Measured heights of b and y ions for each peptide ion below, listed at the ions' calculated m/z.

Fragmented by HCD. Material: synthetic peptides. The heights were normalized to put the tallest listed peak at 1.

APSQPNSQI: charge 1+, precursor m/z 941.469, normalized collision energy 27
```
169.097: I = 0.02 = b_2
256.129: I = 0.01 = b_3
260.160: I = 0.02 = y_2
347.193: I = 0.04 = y_3
384.188: I = 0.15 = b_4
461.235: I = 0.01 = y_4
481.241: I = 0.02 = b_5
558.288: I = 1.00 = y_5
595.283: I = 0.09 = b_6
682.315: I = 0.08 = b_7
686.347: I = 0.06 = y_6
773.379: I = 0.02 = y_7
810.374: I = 0.12 = b_8
870.432: I = 0.07 = y_8
```

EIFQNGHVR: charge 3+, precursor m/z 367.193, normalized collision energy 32
```
175.119: I = 0.44 = y_1
206.127: I = 0.15 = y_3^2
234.638: I = 0.16 = y_4^2
243.134: I = 0.03 = b_2
274.187: I = 0.37 = y_2
291.659: I = 0.13 = y_5^2
355.688: I = 0.05 = y_6^2
411.246: I = 0.17 = y_3
429.222: I = 0.10 = y_7^2
468.268: I = 0.47 = y_4
582.311: I = 1.00 = y_5
710.369: I = 0.19 = y_6
857.438: I = 0.02 = y_7
```

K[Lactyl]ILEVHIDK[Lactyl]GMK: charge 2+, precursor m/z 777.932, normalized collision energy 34
```
147.113: I = 0.46 = y_1
278.153: I = 0.07 = y_2
314.207: I = 0.72 = b_2
335.175: I = 0.14 = y_3
427.292: I = 0.30 = b_3
450.734: I = 0.17 = y_7^2
500.268: I = 0.11 = y_8^2
535.291: I = 0.54 = y_4
556.334: I = 0.22 = b_4
621.332: I = 0.27 = y_10^2
650.318: I = 0.62 = y_5
677.874: I = 0.10 = y_11^2
763.402: I = 0.42 = y_6
792.461: I = 0.10 = b_6
900.461: I = 0.92 = y_7
999.529: I = 0.63 = y_8
1020.572: I = 0.15 = b_8
1128.572: I = 0.52 = y_9
1241.656: I = 1.00 = y_10
1277.710: I = 0.09 = b_10
1354.740: I = 0.09 = y_11
```

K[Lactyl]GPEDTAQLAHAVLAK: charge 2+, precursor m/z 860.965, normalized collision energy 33
```
147.113: I = 0.48 = y_1
218.150: I = 0.60 = y_2
258.145: I = 0.55 = b_2
331.234: I = 0.67 = y_3
355.198: I = 0.29 = b_3
430.302: I = 0.31 = y_4
484.240: I = 0.27 = b_4
501.340: I = 0.43 = y_5
542.269: I = 0.05 = b_10^2
599.267: I = 0.29 = b_5
610.799: I = 0.29 = b_11^2
619.349: I = 0.07 = y_12^2
638.398: I = 0.59 = y_6
646.318: I = 0.33 = b_12^2
695.852: I = 0.26 = b_13^2
700.315: I = 0.09 = b_6
709.436: I = 0.64 = y_7
732.396: I = 1.00 = y_14^2
752.394: I = 0.15 = b_14^2
760.907: I = 0.51 = y_15^2
771.352: I = 0.06 = b_7
822.520: I = 0.55 = y_8
899.411: I = 0.08 = b_8
950.578: I = 0.39 = y_9
1012.495: I = 0.13 = b_9
1021.615: I = 0.58 = y_10
1083.532: I = 0.15 = b_10
1122.663: I = 0.60 = y_11
1220.591: I = 0.20 = b_11
1237.690: I = 0.54 = y_12
1291.628: I = 0.25 = b_12
1366.733: I = 0.19 = y_13
1390.696: I = 0.32 = b_13
1463.785: I = 0.42 = y_14
1503.780: I = 0.16 = b_14
1520.807: I = 0.27 = y_15
```

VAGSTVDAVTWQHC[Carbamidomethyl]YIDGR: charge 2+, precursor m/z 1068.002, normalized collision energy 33
```
171.113: I = 0.11 = b_2
175.119: I = 0.72 = y_1
228.134: I = 0.11 = b_3
315.166: I = 0.13 = b_4
416.214: I = 0.26 = b_5
515.282: I = 0.21 = b_6
630.309: I = 0.13 = b_7
1352.659: I = 0.64 = b_13
1512.690: I = 1.00 = b_14
```

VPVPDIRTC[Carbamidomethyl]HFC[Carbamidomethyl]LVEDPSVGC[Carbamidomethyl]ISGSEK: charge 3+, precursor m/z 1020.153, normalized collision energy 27
```
147.113: I = 0.04 = y_1
197.128: I = 0.38 = b_2
296.197: I = 0.16 = b_3
363.187: I = 0.04 = y_3
420.209: I = 0.05 = y_4
507.241: I = 0.13 = y_5
508.277: I = 0.05 = b_5
560.769: I = 0.05 = y_11^2
588.303: I = 0.06 = b_10^2
620.325: I = 0.04 = y_6
661.837: I = 0.11 = b_11^2
741.853: I = 0.29 = b_12^2
780.356: I = 0.06 = y_7
798.395: I = 0.36 = b_13^2
837.377: I = 0.21 = y_8
847.929: I = 0.26 = b_14^2
912.450: I = 0.25 = b_15^2
936.445: I = 0.04 = y_9
969.964: I = 0.63 = b_16^2
1023.478: I = 0.03 = y_10
1062.006: I = 0.03 = b_18^2
1120.530: I = 1.00 = y_11
1140.051: I = 0.03 = b_20^2
1175.599: I = 0.05 = b_10
1219.548: I = 0.04 = y_21^2
1220.066: I = 0.05 = b_21^2
1235.557: I = 0.18 = y_12
1276.091: I = 0.14 = y_22^2
1276.608: I = 0.21 = b_22^2
1322.667: I = 0.05 = b_11
1364.600: I = 0.25 = y_13
1382.130: I = 0.55 = y_24^2
1431.665: I = 0.16 = y_25^2
1463.668: I = 0.14 = y_14
1480.191: I = 0.03 = y_26^2
1576.752: I = 0.03 = y_15
1736.783: I = 0.03 = y_16
```

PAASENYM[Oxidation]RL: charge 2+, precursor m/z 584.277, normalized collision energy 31
```
132.102: I = 0.02 = y_1
169.097: I = 1.00 = b_2
240.134: I = 0.47 = b_3
288.203: I = 0.07 = y_2
327.166: I = 0.10 = b_4
435.238: I = 0.07 = y_3
456.209: I = 0.05 = b_5
464.713: I = 0.03 = y_7^2
500.232: I = 0.02 = y_8^2
518.729: I = 0.05 = b_9^2
570.252: I = 0.04 = b_6
598.302: I = 0.13 = y_4
712.345: I = 0.24 = y_5
733.315: I = 0.02 = b_7
841.387: I = 0.17 = y_6
928.419: I = 0.53 = y_7
999.456: I = 0.87 = y_8
1070.494: I = 0.62 = y_9
```

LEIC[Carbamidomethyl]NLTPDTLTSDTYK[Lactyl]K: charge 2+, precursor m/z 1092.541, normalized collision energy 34
```
147.113: I = 0.04 = y_1
243.134: I = 0.43 = b_2
347.229: I = 0.28 = y_2
356.218: I = 0.09 = b_3
510.292: I = 0.09 = y_3
611.340: I = 0.22 = y_4
726.367: I = 0.13 = y_5
813.399: I = 0.19 = y_6
914.447: I = 0.21 = y_7
1027.531: I = 0.09 = y_8
1128.578: I = 0.13 = y_9
1243.605: I = 0.08 = y_10
1340.658: I = 1.00 = y_11
1441.706: I = 0.29 = y_12
1554.790: I = 0.05 = y_13
1668.833: I = 0.06 = y_14
```

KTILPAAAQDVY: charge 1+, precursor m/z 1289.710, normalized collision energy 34
```
182.081: I = 0.14 = y_1
230.150: I = 0.37 = b_2
281.150: I = 0.06 = y_2
343.234: I = 0.54 = b_3
396.177: I = 0.03 = y_3
456.318: I = 0.97 = b_4
524.235: I = 0.14 = y_4
553.371: I = 0.20 = b_5
595.272: I = 0.03 = y_5
624.408: I = 0.43 = b_6
695.445: I = 0.63 = b_7
766.482: I = 0.40 = b_8
834.399: I = 1.00 = y_8
894.541: I = 0.23 = b_9
947.483: I = 0.17 = y_9
1009.568: I = 0.51 = b_10
1108.636: I = 0.20 = b_11
```

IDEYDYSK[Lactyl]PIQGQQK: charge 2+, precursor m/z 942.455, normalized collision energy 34
```
147.113: I = 0.09 = y_1
229.118: I = 0.33 = b_2
275.171: I = 0.07 = y_2
358.161: I = 0.21 = b_3
460.251: I = 0.34 = y_4
588.310: I = 0.18 = y_5
636.251: I = 0.03 = b_5
701.394: I = 0.04 = y_6
798.447: I = 1.00 = y_7
998.563: I = 0.19 = y_8
1085.595: I = 0.18 = y_9
1248.658: I = 0.10 = y_10
1363.685: I = 0.10 = y_11
```

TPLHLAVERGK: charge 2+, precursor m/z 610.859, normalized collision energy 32
```
147.113: I = 0.11 = y_1
199.108: I = 0.22 = b_2
204.134: I = 0.03 = y_2
312.192: I = 0.12 = b_3
360.235: I = 0.09 = y_3
431.245: I = 0.06 = b_8^2
449.251: I = 0.34 = b_4
455.267: I = 1.00 = y_8^2
489.278: I = 0.13 = y_4
509.296: I = 0.07 = b_9^2
511.809: I = 0.31 = y_9^2
537.806: I = 0.05 = b_10^2
560.335: I = 0.56 = y_10^2
562.335: I = 0.19 = b_5
588.346: I = 0.19 = y_5
633.372: I = 0.06 = b_6
659.383: I = 0.97 = y_6
732.440: I = 0.03 = b_7
772.468: I = 0.95 = y_7
861.483: I = 0.02 = b_8
909.526: I = 0.58 = y_8
1022.611: I = 0.23 = y_9
```

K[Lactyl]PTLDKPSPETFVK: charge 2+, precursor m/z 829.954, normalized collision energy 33
```
147.113: I = 0.37 = y_1
246.181: I = 0.28 = y_2
298.176: I = 0.41 = b_2
393.250: I = 0.10 = y_3
399.224: I = 0.37 = b_3
494.297: I = 0.28 = y_4
512.308: I = 0.17 = b_4
516.790: I = 0.05 = y_9^2
627.335: I = 0.35 = b_5
633.832: I = 0.09 = b_11^2
681.369: I = 0.12 = y_12^2
707.367: I = 0.17 = b_12^2
720.393: I = 0.29 = y_6
729.896: I = 0.46 = y_13^2
755.430: I = 0.21 = b_6
756.901: I = 0.12 = b_13^2
807.425: I = 0.07 = y_7
904.477: I = 1.00 = y_8
939.515: I = 0.10 = b_8
1032.572: I = 0.37 = y_9
1147.599: I = 0.41 = y_10
1165.610: I = 0.05 = b_10
1260.683: I = 0.18 = y_11
1266.658: I = 0.07 = b_11
1361.731: I = 0.28 = y_12
1413.726: I = 0.12 = b_12
1458.784: I = 0.20 = y_13
1512.794: I = 0.08 = b_13
```

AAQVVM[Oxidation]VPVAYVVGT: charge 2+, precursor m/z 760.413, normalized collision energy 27
```
120.066: I = 0.11 = y_1
136.074: I = 0.68 = Imm-Y
143.081: I = 0.08 = b_2
177.087: I = 0.12 = y_2
271.140: I = 0.75 = b_3
276.155: I = 0.24 = y_3
370.208: I = 0.64 = b_4
375.224: I = 0.08 = y_4
469.277: I = 0.37 = b_5
538.287: I = 0.05 = y_5
609.324: I = 0.02 = y_6
616.312: I = 0.50 = b_6
715.381: I = 1.00 = b_7
805.445: I = 0.28 = y_8
904.514: I = 0.05 = y_9
911.502: I = 0.15 = b_9
982.539: I = 0.73 = b_10
1051.549: I = 0.04 = y_10
1145.602: I = 0.76 = b_11
1150.618: I = 0.03 = y_11
1244.671: I = 0.26 = b_12
1249.686: I = 0.04 = y_12
```

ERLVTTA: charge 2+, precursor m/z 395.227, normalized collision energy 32
```
191.103: I = 0.81 = y_2
286.151: I = 0.50 = b_2
399.235: I = 0.65 = b_3
498.303: I = 1.00 = b_4
599.351: I = 0.68 = b_5
700.399: I = 0.23 = b_6
```